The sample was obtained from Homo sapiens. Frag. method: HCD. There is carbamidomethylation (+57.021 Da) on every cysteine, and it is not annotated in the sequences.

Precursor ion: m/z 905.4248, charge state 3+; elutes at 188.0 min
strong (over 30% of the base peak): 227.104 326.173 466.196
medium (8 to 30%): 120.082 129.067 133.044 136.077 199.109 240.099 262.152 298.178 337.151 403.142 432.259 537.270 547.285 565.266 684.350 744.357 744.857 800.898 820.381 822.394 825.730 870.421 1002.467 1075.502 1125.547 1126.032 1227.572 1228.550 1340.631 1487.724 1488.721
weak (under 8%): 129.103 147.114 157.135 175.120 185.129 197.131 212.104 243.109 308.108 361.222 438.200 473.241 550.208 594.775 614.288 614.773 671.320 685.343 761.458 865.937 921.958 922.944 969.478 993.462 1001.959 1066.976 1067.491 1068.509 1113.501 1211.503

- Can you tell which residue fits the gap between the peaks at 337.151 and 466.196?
  Gap of 129.045 observed, consistent with residue mass 129.043 for glutamate (E).

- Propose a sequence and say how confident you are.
  - [Gln->pyro-Glu]-QQPEVFCNQIFINNEWHDAVSR - 0.99

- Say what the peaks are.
  175.120 (y1); 262.152 (y2); 361.222 (y3); 432.259 (y4); 547.285 (y5); 684.350 (y6); 870.421 (y7); 1113.501 (y9); 1227.572 (y10); 614.288 (y10(2+)); 1340.631 (y11); 744.357 (y12(2+)); 800.898 (y13(2+)); 921.958 (y15(2+)); 1001.959 (y16(2+)); 1075.502 (y17(2+)); 825.730 (y20(3+)); 240.099 (b2); 337.151 (b3); 466.196 (b4); 565.266 (b5); 1487.724 (b12); 993.462 (y16-NH3(2+)); 1066.976 (y17-NH3(2+)); 212.104 (a2); 438.200 (a4); 537.270 (a5); 326.173 (internal-PEV); 403.142 (internal-CNQ); 473.241 (internal-PEVF); 550.208 (internal-FCNQ); 120.082 (immonium F); 133.044 (immonium C(cam)); 744.857 (y12(2+) iso1); 1488.721 (b12 iso1)